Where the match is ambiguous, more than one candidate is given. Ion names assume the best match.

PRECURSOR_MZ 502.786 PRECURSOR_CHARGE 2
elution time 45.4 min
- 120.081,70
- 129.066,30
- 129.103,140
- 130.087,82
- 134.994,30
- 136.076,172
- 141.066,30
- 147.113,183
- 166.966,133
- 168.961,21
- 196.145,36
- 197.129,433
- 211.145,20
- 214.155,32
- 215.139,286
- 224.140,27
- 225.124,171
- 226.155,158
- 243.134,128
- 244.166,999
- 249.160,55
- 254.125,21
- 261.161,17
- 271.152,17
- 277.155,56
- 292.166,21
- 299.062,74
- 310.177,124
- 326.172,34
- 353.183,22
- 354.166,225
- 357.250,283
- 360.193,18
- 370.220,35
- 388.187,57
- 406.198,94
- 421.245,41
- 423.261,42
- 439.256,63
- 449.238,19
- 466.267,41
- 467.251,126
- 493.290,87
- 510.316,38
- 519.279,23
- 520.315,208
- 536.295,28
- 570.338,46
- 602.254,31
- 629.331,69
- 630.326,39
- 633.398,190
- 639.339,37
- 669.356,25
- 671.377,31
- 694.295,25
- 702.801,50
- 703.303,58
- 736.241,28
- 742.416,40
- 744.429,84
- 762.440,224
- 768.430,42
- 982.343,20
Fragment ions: y1-18 at 129.103, y1-17 at 130.087, immonium Y at 136.076, y1 at 147.113, int LP at 211.145, a2 at 214.155, int LE-28 at 215.139, b2-18 at 224.140, b2-17 at 225.124, y2-18 at 226.155, int LE at 243.134, y2 at 244.166, int LY-28 at 249.160, int LY at 277.155, b3-18 at 353.183, b3-17 at 354.166, y3 at 357.250, int ELY-18 at 388.187, int ELY at 406.198, b4-18 at 466.267, b4-17 at 467.251, precursor-18(2+) at 493.290, int LELY at 519.279, y4 at 520.315, b5-18 at 629.331, y5 at 633.398, b6-18 at 742.416, y6-18 at 744.429, y6 at 762.440
Suggested sequence: QLELYLPK with an M+1 precursor
Conf.: 0.80
Lower-ranked matches: Q(deam)LELYLPK, probability 0.05
Deamidation and a 13C precursor both add about 1 Da.
Protein: Plasma serine protease inhibitor (SERPINA5, P05154) | Taxon: Homo sapiens

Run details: The sample was taken from Homo sapiens. The digesting enzyme was trypsin. For these spectra the fragmentation method was HCD.